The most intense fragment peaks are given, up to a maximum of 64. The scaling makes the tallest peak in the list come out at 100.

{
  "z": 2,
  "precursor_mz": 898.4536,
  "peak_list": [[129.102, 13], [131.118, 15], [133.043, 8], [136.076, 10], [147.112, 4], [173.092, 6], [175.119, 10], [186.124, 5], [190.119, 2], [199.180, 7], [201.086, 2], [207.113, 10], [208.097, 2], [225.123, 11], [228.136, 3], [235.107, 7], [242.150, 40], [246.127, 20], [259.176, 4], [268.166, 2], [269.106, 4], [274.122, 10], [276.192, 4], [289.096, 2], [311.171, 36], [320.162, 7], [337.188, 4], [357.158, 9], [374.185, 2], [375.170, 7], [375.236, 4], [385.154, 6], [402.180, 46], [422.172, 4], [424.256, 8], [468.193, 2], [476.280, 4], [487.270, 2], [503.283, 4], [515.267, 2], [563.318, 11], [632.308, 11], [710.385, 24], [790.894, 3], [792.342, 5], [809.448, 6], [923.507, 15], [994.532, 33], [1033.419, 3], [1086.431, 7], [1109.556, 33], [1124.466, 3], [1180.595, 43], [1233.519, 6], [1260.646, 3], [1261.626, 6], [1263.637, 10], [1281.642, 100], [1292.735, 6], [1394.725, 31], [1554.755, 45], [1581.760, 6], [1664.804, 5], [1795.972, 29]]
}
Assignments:
m/z 175.119: y1
m/z 375.236: y3
m/z 476.280: y4
m/z 563.318: y5
m/z 710.385: y6
m/z 809.448: y7
m/z 994.532: y9
m/z 1109.556: y10
m/z 1180.595: y11
m/z 1281.642: y12
m/z 1394.725: y13
m/z 1554.755: y14
m/z 242.150: b2
m/z 402.180: b3
m/z 515.267: b4
m/z 1263.637: y12-H2O
m/z 1664.804: y15-H2O
m/z 225.123: b2-NH3
m/z 385.154: b3-NH3
m/z 374.185: a3
m/z 487.270: a4
m/z 173.092: int. TA
m/z 207.113: int. FS-CO
m/z 235.107: int. FS
m/z 246.127: int. C(cam)I-CO
m/z 274.122: int. C(cam)I
m/z 289.096: int. QC(cam)
m/z 357.158: int. C(cam)IT-H2O
m/z 375.170: int. C(cam)IT
m/z 133.043: immonium C(cam)
Candidate: LQC(cam)ITADANVFSTSLR - confident
Modifications: carbamidomethylation on C3; Elemental formula: C76H126N22O26S; Calculated mass: 1794.8934 Da; Error: -0.4 ppm; Protein's organism: Nematostella vectensis; Observed mass: 1794.893 Da

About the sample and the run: Sample from Nematostella vectensis. Proteins were proteolysed with trypsin. The instrument in this experiment was Q Exactive. Multiply charged fragments may be listed at their singly charged m/z, since the data were charge-deconvoluted.